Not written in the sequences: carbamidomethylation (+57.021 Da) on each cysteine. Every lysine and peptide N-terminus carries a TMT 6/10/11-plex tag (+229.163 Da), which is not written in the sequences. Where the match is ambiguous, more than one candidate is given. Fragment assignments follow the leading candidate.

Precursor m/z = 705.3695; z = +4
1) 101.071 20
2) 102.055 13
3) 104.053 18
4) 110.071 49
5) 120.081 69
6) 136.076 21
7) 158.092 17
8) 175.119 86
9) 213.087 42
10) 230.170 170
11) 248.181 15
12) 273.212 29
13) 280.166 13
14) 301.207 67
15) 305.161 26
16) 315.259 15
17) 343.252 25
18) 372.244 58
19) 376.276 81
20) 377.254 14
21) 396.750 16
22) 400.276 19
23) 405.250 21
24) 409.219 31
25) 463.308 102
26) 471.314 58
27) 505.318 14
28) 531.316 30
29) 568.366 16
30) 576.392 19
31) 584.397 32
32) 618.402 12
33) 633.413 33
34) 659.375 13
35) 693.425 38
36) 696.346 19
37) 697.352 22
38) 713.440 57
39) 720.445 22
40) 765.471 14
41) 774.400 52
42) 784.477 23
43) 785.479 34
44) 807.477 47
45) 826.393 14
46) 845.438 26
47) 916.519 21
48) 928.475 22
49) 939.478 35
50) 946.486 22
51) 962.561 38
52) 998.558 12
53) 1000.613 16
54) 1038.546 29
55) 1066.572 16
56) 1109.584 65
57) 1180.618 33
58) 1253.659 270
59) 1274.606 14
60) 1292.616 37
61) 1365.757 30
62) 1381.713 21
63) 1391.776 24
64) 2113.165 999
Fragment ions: whole tag = 230.170; y2 = 463.308; y1 = 376.276; imm(F) = 120.081; b5 = 774.400; y6 = 807.477; b10 = 1292.616; y4 = 633.413; b3 = 531.316; b6 = 845.438; y5 = 720.445; b7-H2O = 928.475; b7 = 946.486; imm(Q) = 101.071; y3 = 576.392; b2 = 400.276; imm(M) = 104.053; b10-H2O = 1274.606; b4 = 659.375
Candidate sequences: {"VAMQDATAQM(ox)AM(ox)LQFISSGLSK": "high"}
Modified residues: oxidation on M10 and oxidation on M12
Elemental formula: C115[13C]8H206N28[15N]2O38S3
Matched intensity: 24%
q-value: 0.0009
Protein match: Aconitate hydratase, mitochondrial (ACO2, Q99798)
Location: 96-117
Organism: Homo sapiens
Measured neutral mass: 2817.449 Da
Order taken from the database: V1-A2, A8-M10, A11-I16

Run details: The specimen is from Homo sapiens. Sample conditions: material: esophageal biopsy; multiplexed: Barrett's esophagus, paired adjacent normal and non-Barrett's control biopsies. The peptides come from proteins digested with trypsin. Instrument = Q Exactive HF-X. Where isotope peaks gave a fragment's charge, it was converted to its singly charged m/z.